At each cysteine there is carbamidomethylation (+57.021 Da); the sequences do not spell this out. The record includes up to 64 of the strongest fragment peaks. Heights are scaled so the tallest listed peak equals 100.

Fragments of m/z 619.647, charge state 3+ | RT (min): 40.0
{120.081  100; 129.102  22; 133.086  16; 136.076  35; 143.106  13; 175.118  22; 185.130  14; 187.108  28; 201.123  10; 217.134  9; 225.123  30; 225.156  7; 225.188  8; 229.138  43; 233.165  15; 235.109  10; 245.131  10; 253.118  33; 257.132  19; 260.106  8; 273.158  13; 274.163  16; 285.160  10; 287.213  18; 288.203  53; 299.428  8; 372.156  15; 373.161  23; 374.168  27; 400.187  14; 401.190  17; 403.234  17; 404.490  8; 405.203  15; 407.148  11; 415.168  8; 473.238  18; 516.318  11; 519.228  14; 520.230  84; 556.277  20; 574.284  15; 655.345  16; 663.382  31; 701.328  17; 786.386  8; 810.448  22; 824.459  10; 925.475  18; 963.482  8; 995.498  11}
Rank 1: PFEVTVMQDFFIDLR (confidence 99%)
PTMs: none | Chemical formula: C87H129N19O24S | Theoretical neutral mass: 1855.9179 Da | Bond coverage: 11 of 14 | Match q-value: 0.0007 | Precursor neutral mass: 1855.919 Da | Specificity: one end was not made by the enzyme | Residues the ladder does not order: P1-F2, V6-Q8
Peak annotations: F immonium at 120.081 | y2 at 288.203 | y5 at 663.382 | b3 at 374.168 | y1 at 175.118 | y6 at 810.448 | b5-18 at 556.277 | b4 at 473.238 | y7 at 925.475 | y3 at 403.234 | b6-18 at 655.345 | b5 at 574.284 | y4 at 516.318 | b2 at 245.131 | a2 at 217.134 | b7-18 at 786.386

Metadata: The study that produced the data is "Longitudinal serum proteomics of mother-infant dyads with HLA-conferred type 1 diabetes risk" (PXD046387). Sampled organism(s): Homo sapiens. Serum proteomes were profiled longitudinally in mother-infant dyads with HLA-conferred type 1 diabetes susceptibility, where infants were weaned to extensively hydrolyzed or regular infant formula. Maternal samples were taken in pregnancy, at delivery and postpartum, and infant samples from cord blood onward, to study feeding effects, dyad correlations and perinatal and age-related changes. The sample: material: serum; clinical group: HLA-conferred type 1 diabetes risk; time: time of delivery. The sample was digested using trypsin. Instrument and fragmentation method: Q Exactive HF, HCD.